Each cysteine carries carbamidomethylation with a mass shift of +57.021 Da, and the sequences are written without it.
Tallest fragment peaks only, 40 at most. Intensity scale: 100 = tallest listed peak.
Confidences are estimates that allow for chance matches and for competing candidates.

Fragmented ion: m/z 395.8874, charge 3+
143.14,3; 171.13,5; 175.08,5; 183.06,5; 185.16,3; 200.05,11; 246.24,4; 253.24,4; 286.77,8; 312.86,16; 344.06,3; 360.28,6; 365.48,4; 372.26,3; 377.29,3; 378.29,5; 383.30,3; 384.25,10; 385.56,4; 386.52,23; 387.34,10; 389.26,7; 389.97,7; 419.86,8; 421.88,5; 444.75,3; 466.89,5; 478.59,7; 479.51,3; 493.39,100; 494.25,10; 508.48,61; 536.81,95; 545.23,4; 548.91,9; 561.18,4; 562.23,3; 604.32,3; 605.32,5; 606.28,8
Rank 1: LGGGVDDSKPIK - confident
Modified residues: none
Formula: C51H88N14O18
Explained intensity: 37%
Cleavages seen: 3 of 11
Residues whose order the peaks leave open: G3-V5, D6-K12
Peak assignments:
| m/z | ion |
|---|---|
| 536.81 | y11++ |
| 508.48 | y10++ |
| 200.05 | a3 |
| 384.25 | b5 |
| 171.13 | b2 |

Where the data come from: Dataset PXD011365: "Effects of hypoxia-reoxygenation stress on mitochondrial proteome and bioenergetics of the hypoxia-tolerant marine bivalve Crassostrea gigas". Organism(s): Magallana gigas. The protease used was trypsin. Expect fragment mass errors of up to 0.5 m/z.